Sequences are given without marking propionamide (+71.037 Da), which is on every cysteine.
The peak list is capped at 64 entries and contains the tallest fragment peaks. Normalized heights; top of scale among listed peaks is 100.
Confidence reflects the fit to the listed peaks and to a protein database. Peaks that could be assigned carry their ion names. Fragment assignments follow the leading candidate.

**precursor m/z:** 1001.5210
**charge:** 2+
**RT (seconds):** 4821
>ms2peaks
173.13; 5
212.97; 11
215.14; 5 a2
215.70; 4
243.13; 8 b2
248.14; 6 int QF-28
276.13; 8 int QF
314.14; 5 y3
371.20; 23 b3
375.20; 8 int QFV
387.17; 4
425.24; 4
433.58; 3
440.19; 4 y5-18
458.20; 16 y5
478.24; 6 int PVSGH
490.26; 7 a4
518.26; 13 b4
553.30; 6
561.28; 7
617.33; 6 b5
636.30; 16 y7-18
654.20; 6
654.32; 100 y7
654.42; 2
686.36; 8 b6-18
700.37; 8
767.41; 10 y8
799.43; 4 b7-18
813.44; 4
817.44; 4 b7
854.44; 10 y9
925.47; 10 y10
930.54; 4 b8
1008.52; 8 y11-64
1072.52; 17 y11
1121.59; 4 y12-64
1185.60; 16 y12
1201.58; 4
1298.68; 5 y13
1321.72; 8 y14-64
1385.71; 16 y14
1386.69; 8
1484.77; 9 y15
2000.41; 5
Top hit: LEQFVSLLM[Oxidation]ASIPVSGHTG (0.99)
Modifications: oxidation on M9
Formula: C89H144N22O28S
Calculated mass: 2001.0241 Da
Precursor mass error: +1.7 ppm
Matched intensity: 82%
Backbone bonds with an ion: 13 of 18
Precursor neutral mass: 2001.027 Da

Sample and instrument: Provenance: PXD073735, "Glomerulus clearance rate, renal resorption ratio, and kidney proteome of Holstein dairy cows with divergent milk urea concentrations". Sampled organism(s): Bos taurus. Conditions of this sample: strain: German Holstein; material: kidney cortex and medulla; medium: total mixed ration, 15% crude protein. Digestion enzyme: trypsin. The experiment used Q Exactive HF as its mass spectrometer.